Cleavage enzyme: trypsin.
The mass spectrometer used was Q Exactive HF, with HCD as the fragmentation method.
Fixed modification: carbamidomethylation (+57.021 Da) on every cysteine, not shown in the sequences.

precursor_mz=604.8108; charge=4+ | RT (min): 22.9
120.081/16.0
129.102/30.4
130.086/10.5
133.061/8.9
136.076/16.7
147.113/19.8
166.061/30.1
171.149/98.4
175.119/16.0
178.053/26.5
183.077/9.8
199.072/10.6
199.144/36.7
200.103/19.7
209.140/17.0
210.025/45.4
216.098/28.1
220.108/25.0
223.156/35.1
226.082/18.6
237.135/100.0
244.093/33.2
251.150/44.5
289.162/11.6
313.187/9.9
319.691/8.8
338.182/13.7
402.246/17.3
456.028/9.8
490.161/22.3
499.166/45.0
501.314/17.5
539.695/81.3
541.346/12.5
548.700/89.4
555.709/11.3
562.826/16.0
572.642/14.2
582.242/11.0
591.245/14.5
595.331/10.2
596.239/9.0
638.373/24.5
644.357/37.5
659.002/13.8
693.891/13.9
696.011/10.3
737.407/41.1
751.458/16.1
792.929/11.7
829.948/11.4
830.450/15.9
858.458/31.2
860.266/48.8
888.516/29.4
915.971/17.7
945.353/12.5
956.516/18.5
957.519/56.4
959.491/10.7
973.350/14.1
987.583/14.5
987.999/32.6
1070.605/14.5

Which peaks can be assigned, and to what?
171.149 = a(2), 737.407 = y(13) 2+, 644.357 = y(11) 2+, 199.144 = b(2), 987.999 = y(19) 2+, 858.458 = y(16) 2+, 888.516 = y(8), 638.373 = y(6), 915.971 = y(17) 2+, 501.314 = y(5), 402.246 = y(4), 136.076 = immonium Y, 751.458 = y(7), 562.826 = y(10) 2+, 175.119 = y(1), 830.450 = y(15) 2+ iso1, 987.583 = y(9), 572.642 = y(16) 3+, 693.891 = y(12) 2+, 659.002 = y(19) 3+, 792.929 = y(14)-NH3 2+, 289.162 = y(3), 829.948 = y(15) 2+, 959.491 = y(18) 2+, 313.187 = b(3), 319.691 = y(6) 2+

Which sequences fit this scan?
VVNEGSDGGQSVYHVHLHVLGGR (firm, 99%)

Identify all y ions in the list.
y1, y3, y4, y5, y6, y7, y8, y9, y10, y11, y12, y13, y15, y16, y17, y18 and y19.